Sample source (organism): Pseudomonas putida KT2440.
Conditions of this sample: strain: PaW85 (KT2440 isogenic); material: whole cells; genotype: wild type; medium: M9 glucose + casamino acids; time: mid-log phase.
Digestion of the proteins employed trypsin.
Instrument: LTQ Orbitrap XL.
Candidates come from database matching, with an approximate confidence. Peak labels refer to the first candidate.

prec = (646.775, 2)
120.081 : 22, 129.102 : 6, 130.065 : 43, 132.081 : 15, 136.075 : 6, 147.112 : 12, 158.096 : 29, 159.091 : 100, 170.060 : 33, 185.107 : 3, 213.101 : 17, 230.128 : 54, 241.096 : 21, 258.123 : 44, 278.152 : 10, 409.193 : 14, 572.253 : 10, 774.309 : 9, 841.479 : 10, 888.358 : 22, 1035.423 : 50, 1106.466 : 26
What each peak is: 147.11 (y1 +K) | 278.15 (y2 +M) | 409.19 (y3 +M) | 572.25 (y4 +Y) | 774.31 (y6 +SD) | 888.36 (y7 +N) | 1035.42 (y8 +F) | 1106.47 (y9 +A) | 258.12 (b2 +WA) | 129.10 (y1-H2O) | 230.13 (a2) | 120.08 (imm. F) | 136.08 (imm. Y) | 159.09 (imm. W)
Leading candidate: WAFNSDYMMK - 0.99
Modified residues: none
Calculated monoisotopic mass: 1291.5366 Da
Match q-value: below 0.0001
Organism: Pseudomonas putida
Neutral mass: 1291.535 Da